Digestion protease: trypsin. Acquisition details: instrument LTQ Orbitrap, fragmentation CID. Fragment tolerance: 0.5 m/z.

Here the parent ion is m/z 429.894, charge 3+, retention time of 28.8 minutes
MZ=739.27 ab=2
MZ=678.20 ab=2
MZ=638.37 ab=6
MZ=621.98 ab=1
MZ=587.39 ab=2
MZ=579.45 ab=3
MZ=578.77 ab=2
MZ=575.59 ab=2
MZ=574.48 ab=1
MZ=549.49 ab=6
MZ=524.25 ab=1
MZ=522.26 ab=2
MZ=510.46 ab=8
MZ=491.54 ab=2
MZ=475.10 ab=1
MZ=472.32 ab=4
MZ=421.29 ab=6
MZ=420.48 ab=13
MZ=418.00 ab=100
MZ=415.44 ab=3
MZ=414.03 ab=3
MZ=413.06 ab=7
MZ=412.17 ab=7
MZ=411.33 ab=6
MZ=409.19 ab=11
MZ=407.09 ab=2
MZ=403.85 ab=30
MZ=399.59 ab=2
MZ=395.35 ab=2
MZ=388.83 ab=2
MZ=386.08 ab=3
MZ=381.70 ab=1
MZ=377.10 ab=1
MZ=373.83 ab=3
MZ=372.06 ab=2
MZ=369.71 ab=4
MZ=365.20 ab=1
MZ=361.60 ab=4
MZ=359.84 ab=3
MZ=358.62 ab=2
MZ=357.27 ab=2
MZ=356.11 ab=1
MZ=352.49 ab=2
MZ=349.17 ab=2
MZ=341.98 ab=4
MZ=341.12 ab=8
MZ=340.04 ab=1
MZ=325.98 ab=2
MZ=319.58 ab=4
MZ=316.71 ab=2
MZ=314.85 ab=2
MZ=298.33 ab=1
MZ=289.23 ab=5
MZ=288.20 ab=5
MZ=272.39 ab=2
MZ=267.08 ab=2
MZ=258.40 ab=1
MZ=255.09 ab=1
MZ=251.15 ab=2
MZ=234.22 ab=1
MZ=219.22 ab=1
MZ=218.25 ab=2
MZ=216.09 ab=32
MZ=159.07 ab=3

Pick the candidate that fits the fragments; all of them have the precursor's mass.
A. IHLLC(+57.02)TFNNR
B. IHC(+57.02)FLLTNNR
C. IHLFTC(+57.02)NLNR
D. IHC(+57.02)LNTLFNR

Chosen: D (IHC(+57.02)LNTLFNR).

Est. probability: 0.99
Interpreted peaks: 418.00 is b7-H2O(2+); 411.33 is b3; 549.49 is y4; 638.37 is b5; 251.15 is b2